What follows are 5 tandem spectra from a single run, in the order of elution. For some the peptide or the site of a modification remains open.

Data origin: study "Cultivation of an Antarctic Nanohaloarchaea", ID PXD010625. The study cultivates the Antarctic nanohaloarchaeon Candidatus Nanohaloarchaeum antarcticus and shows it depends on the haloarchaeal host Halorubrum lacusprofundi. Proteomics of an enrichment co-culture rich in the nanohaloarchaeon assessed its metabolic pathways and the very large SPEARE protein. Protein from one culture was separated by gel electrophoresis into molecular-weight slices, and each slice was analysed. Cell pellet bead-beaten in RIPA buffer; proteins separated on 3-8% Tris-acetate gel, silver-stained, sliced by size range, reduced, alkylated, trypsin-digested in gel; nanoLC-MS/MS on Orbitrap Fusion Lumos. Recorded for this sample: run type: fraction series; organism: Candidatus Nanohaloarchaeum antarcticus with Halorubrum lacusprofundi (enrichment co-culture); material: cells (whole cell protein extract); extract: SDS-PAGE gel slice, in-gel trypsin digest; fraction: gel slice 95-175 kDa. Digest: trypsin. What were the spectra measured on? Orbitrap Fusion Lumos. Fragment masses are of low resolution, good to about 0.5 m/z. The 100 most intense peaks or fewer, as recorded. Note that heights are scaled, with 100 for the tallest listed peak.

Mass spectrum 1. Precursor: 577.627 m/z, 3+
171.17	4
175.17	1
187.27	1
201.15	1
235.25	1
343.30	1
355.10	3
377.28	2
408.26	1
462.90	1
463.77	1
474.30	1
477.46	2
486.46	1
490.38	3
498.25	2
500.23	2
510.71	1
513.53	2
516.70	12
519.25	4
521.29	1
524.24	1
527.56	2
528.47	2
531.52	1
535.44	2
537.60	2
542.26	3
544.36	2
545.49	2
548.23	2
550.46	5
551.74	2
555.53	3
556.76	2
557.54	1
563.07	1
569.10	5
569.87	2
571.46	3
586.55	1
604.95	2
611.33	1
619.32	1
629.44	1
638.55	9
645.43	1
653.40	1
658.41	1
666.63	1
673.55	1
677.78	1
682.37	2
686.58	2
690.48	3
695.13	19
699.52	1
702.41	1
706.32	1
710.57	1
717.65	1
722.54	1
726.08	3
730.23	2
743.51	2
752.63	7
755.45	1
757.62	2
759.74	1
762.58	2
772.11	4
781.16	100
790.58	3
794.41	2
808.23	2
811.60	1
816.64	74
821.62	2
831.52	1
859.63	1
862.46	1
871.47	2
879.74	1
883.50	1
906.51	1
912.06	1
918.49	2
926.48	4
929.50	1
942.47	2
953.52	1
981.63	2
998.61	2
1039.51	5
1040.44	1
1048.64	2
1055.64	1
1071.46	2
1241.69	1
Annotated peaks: 490.38: y4 | 690.48: y6 +AE | 638.55: y11^2 | 695.13: y12^2 +I | 752.63: y13^2 +D | 781.16: y14^2 +G | 816.64: y15^2 +A | 171.17: b2 +VA | 926.48: b9 | 516.70: y9-NH3^2 | 772.11: y14-H2O^2
Proposed peptides:
- VAGDIARGE[Carbamidomethyl]DAELTTR: weak, 55%
- VAGDIARGED[Carbamidomethyl]AELTTR: very weak, 15%
- other: very weak, 30%
Measured neutral mass: 1729.859 Da

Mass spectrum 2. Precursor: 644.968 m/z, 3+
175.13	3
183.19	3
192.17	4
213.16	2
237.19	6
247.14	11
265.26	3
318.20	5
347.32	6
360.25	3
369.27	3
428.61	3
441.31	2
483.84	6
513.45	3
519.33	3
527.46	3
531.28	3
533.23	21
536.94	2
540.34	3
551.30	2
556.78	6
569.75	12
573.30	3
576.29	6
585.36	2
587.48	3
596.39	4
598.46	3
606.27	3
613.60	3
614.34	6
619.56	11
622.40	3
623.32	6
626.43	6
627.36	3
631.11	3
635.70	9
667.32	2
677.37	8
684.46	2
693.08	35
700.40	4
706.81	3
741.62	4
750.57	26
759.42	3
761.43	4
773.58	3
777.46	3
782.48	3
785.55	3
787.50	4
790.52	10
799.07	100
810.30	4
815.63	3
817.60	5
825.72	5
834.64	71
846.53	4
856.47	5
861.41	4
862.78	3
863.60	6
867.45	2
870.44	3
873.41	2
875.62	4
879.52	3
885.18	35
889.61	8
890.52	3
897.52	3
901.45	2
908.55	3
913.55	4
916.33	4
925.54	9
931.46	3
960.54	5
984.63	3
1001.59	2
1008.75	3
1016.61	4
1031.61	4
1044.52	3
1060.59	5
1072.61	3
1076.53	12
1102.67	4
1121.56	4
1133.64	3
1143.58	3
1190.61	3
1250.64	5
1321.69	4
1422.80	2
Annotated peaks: 175.13: y1 +R | 347.32: y3 +TA | 810.30: y7 | 569.75: y10^2 +GDR | 619.56: y11^2 +V | 693.08: y12^2 +F | 750.57: y13^2 +D | 799.07: y14^2 +P | 533.23: y14^3 | 834.64: y15^2 +A | 885.18: y16^2 +T | 265.26: b2 +YT | 635.70: b11^2 | 247.14: b2-H2O | 237.19: a2
Proposed peptides:
- YTAPDFVGDRFNSDTAR isolated at M+1: very strong, 99%
PTMs: none; Measured neutral mass: 1931.882 Da (M+1 peak)

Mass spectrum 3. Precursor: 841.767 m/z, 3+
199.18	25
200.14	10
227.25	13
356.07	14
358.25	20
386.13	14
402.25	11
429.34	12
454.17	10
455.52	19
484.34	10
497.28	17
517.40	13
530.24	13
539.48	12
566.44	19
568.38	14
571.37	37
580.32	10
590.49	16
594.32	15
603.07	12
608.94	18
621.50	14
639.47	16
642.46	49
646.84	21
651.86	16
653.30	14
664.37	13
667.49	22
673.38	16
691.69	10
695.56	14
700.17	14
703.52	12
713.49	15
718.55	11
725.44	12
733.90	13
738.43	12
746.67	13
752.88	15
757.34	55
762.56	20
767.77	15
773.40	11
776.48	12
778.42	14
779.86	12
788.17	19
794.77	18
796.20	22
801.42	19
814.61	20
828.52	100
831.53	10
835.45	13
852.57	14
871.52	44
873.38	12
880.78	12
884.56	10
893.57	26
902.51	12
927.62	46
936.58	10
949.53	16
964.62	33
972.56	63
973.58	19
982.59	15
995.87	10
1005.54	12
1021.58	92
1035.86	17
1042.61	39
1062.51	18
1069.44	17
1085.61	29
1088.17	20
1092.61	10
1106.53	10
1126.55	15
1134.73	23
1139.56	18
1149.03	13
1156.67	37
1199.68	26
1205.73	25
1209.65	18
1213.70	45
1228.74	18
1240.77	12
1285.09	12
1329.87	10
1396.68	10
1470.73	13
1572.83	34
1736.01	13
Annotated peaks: 571.37: y5 | 642.46: y6 +A | 757.34: y7 +D | 828.52: y8 +A | 927.62: y9 +V | 1042.61: y10 +D | 1156.67: y11 +N | 1213.70: y12 +G | 1205.73: y24^2 | 227.25: b2 +LL | 713.49: b7 | 871.52: a8 | 199.18: a2 or b4^2
Proposed peptides:
- LLAVMANE[Carbamidomethyl]VAGLAGNDVADAPAIDR: weak, 40%
- LLAVM[Carbamidomethyl]ANEVAGLAGNDVADAPAIDR: very weak, 30%
- other: very weak, 30%
Measured neutral mass: 2522.279 Da

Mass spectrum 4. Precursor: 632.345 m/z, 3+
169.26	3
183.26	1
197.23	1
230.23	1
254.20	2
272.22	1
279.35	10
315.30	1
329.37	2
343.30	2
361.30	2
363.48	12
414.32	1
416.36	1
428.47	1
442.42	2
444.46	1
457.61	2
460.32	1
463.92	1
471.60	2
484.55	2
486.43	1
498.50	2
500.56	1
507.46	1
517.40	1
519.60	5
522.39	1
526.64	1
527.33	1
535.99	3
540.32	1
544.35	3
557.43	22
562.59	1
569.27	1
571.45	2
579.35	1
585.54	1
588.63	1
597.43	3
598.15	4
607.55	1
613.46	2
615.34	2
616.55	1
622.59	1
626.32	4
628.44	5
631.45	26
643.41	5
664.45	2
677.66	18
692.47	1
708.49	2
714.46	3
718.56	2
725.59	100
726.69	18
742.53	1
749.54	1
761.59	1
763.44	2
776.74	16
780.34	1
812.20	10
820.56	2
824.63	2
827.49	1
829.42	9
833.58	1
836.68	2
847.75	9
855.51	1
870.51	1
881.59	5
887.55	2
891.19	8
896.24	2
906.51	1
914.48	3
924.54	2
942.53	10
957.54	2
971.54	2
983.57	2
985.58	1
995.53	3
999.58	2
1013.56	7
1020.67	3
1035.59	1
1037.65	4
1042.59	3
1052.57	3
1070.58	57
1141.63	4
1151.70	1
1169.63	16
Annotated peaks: 557.43: y5 | 279.35: y5^2 | 628.44: y6 +A | 725.59: y7 +P | 363.48: y7^2 | 881.59: y9 +GV | 544.35: b5 | 643.41: b6 +V | 714.46: b7 +A | 829.42: b8 +D | 942.53: b9 +L | 1013.56: b10 +A | 1070.58: b11 +G | 535.99: b11^2 | 1169.63: b12 +V | 343.30: y3-H2O | 442.42: y4-H2O | 708.49: y7-NH3 | 995.53: b10-H2O | 1052.57: b11-H2O | 615.34: a6 | 726.69: y7 13C
Proposed peptides:
- SYGVHVADLAGVPAPVVSR isolated at M+1: very strong, 99%
PTMs: none; Measured neutral mass: 1894.013 Da (M+1 peak)

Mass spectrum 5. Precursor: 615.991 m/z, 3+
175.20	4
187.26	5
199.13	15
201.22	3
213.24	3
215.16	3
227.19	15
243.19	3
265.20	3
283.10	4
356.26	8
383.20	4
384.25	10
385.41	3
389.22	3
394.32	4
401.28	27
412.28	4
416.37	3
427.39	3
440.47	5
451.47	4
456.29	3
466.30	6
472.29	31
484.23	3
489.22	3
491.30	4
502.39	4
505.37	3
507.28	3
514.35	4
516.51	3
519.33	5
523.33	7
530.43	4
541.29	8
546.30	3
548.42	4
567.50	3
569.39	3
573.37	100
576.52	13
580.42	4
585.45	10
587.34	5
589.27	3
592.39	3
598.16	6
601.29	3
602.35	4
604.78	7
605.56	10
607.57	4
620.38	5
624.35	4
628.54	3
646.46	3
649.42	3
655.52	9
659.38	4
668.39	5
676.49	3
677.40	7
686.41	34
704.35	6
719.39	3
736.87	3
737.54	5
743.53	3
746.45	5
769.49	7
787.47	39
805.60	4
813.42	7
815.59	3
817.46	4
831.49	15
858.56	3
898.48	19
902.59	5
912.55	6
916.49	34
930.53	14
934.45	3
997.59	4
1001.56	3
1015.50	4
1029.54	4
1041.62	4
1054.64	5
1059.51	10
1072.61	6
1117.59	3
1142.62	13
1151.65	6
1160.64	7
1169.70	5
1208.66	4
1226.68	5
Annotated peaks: nothing assigned
Proposed peptides: none found
Measured neutral mass: 1844.951 Da